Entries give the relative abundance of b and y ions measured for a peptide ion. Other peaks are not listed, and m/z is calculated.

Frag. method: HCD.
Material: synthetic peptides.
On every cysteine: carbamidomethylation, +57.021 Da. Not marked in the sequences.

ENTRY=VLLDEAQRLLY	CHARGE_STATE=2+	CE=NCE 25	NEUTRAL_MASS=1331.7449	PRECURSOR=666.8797
182.08/24 [y1]
213.16/87 [b2]
295.17/29 [y2]
326.24/15 [b3]
408.25/2 [y3]
441.27/12 [b4]
463.26/97 [b8++]
519.80/78 [b9++]
560.80/17 [y9++]
564.35/18 [y4]
570.31/5 [b5]
576.34/24 [b10++]
617.35/5 [y10++]
641.35/5 [b6]
692.41/19 [y5]
763.45/35 [y6]
769.41/4 [b7]
892.49/27 [y7]
925.51/29 [b8]
1007.52/78 [y8]
1038.59/79 [b9]
1120.60/100 [y9]
1151.68/25 [b10]
1233.68/8 [y10]
//

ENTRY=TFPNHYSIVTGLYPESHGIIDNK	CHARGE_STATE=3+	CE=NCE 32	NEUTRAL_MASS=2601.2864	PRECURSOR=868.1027
147.11/14 [y1]
249.12/8 [b2]
261.16/39 [y2]
346.18/2 [b3]
376.18/12 [y3]
442.24/4 [y8++]
489.27/8 [y4]
555.28/52 [y10++]
580.79/3 [b10++]
597.28/7 [b5]
609.30/7 [b11++]
636.81/14 [y11++]
659.37/17 [y6]
721.87/3 [y13++]
760.34/7 [b6]
772.39/3 [y14++]
796.43/11 [y7]
847.37/11 [b7]
883.46/17 [y8]
960.46/13 [b8]
1059.53/13 [b9]
1109.56/100 [y10]
1160.57/7 [b10]
1177.59/9 [y21++]
1217.59/29 [b11]
1272.62/18 [y11]
1330.68/18 [b12]
1493.74/7 [b13]
//

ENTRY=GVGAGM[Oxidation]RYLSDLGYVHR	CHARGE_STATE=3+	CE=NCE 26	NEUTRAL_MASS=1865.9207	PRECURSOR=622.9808
157.10/13 [b2]
175.12/4 [y1]
214.12/8 [b3]
285.16/4 [b4]
287.66/3 [y4++]
312.18/4 [y2]
316.17/7 [y5++]
372.71/11 [y6++]
404.69/1 [b8++]
411.25/8 [y3]
430.22/3 [y7++]
461.23/4 [b9++]
473.74/7 [y8++]
530.28/4 [y9++]
562.26/11 [b11++]
574.31/9 [y4]
618.81/4 [b12++]
631.33/43 [y5]
744.42/11 [y6]
791.89/26 [y13++]
808.38/3 [b8]
827.41/9 [y14++]
846.91/5 [b16++]
855.92/100 [y15++]
859.44/8 [y7]
921.46/3 [b9]
946.47/16 [y8]
1123.52/7 [b11]
//

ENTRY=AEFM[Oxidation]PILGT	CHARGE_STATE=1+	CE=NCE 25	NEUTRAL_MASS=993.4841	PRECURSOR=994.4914
201.09/1 [b2]
290.17/4 [y3]
348.16/14 [b3]
495.19/48 [b4]
500.31/100 [y5]
592.24/7 [b5]
647.34/9 [y6]
705.33/50 [b6]
794.41/4 [y7]
818.41/57 [b7]
875.43/18 [b8]
//

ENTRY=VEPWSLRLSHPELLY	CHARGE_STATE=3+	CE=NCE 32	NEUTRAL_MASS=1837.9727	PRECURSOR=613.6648
182.08/76 [y1]
229.12/100 [b2]
295.17/19 [y2]
408.25/3 [y3]
603.32/16 [b10++]
634.34/27 [y5]
664.37/4 [y11++]
757.41/5 [y12++]
771.40/5 [y6]
772.91/15 [b13++]
805.94/92 [y13++]
829.46/5 [b14++]
870.46/5 [y14++]
1205.64/4 [b10]
1327.74/2 [y11]
//

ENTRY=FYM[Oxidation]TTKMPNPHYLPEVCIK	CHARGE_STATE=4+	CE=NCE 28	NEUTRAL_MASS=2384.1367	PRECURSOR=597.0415
147.11/10 [y1]
260.20/9 [y2]
311.14/12 [b2]
373.20/44 [y6++]
420.23/9 [y3]
455.54/9 [b11+++]
458.17/7 [b3]
460.21/2 [b7++]
509.90/15 [b12+++]
511.27/1 [y8++]
519.30/14 [y4]
533.27/2 [y13+++]
547.59/7 [b13+++]
575.97/3 [y14+++]
579.80/6 [y9++]
614.28/4 [b10++]
628.33/14 [y10++]
643.33/11 [y16+++]
648.34/8 [y5]
660.27/6 [b5]
682.81/33 [b11++]
692.34/66 [y17+++]
733.88/33 [y12++]
745.39/100 [y6]
746.70/48 [y18+++]
747.02/58 [b18+++]
764.34/20 [b12++]
799.40/14 [y13++]
820.88/11 [b13++]
858.48/16 [y7]
863.44/7 [y14++]
913.97/3 [y15++]
933.93/3 [b15++]
964.49/8 [y16++]
1021.54/17 [y8]
//

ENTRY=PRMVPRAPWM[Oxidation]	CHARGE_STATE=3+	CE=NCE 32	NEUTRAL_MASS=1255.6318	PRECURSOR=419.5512
166.05/100 [y1]
254.16/45 [b2]
369.22/83 [b6++]
385.20/15 [b3]
404.73/34 [b7++]
453.26/37 [b8++]
484.27/29 [b4]
546.30/53 [b9++]
581.32/4 [b5]
773.38/4 [y6]
905.51/7 [b8]
//